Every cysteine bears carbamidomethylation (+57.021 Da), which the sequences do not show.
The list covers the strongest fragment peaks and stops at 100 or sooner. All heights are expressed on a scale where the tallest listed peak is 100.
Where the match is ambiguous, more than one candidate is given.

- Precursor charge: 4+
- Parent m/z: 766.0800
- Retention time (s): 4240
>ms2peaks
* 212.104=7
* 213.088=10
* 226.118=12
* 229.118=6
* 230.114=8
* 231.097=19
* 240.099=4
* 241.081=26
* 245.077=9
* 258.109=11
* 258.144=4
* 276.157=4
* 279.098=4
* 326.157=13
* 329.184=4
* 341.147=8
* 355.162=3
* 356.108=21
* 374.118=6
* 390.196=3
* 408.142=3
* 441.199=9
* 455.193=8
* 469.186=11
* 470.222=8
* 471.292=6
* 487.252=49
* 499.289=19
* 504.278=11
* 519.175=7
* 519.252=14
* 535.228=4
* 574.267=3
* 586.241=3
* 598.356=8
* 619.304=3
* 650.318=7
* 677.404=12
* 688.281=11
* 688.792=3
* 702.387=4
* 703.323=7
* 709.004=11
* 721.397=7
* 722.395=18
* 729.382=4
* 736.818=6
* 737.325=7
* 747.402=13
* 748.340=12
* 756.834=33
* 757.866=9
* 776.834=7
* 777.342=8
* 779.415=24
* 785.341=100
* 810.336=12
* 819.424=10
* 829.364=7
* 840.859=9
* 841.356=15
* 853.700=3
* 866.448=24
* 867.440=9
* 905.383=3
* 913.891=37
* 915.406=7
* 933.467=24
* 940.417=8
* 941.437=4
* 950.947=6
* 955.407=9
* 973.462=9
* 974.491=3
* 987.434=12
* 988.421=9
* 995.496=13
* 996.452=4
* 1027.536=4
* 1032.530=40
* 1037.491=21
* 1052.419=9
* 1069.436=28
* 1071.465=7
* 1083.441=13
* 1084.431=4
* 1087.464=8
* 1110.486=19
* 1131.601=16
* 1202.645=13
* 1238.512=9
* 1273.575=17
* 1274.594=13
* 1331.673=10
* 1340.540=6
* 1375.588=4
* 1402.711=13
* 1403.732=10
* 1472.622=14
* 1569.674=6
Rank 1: EEDLEDKNNFGAEPPHQNGECYPNEK isolated at M+1 [0.90]
Modifications: only the fixed ones; Formula: C128H186N36O50S; Theoretical neutral mass: 3059.2839 Da; Explained intensity: 42%; Source protein: Heat shock protein 105 kDa (HSPH1, Q92598); Position in protein: 825-850
Ions assigned: 231.10 a2; 240.10 internal GAE-18; 241.08 b2-18; 258.11 internal GAE; 258.14 y2-18; 276.16 y2; 341.15 internal PNE; 355.16 internal GAEP; 356.11 b3-18; 374.12 b3; 390.20 y3; 469.19 b4-18; 470.22 y4-17; 487.25 y4; 535.23 b9-18^2; 650.32 y5; 688.28 y11^2; 736.82 y12^2; 737.33 y12^2 M+1; 776.83 y13-17^2; 777.34 y20^3; 785.34 y13^2; 810.34 y6; 840.86 y14-18^2; 841.36 b7-18; 905.38 y16-17^2; 913.89 y16^2; 955.41 b8-18; 987.43 y17^2; 1069.44 b9-18; 1087.46 b9; 1238.51 y10; 1375.59 y11; 1472.62 y12; 1569.67 y13
Probable co-eluting peptide: KAEAVVNTVDISER/2 at m/z 765.91, with 329.18 b3; 499.29 b5; 504.28 y4; 598.36 b6; 619.30 y5; 819.42 y7; 933.47 y8; 1027.54 b10; 1032.53 y9; 1131.60 y10; 1202.65 y11; 1331.67 y12; 1402.71 y13

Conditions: Source organism: Homo sapiens. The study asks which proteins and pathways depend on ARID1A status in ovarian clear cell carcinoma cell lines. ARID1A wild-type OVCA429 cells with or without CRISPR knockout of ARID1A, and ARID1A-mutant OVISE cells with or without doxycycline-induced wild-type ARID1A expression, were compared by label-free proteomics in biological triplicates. Experimental condition: strain: OVISE; material: cultured cells; genotype: ARID1A mutant with tet-inducible wild-type ARID1A; treatment: vehicle (DMSO); time: 96 h; medium: RPMI 1640 with 10% fetal calf serum. The peptides come from proteins digested with trypsin. Fragmentation = HCD.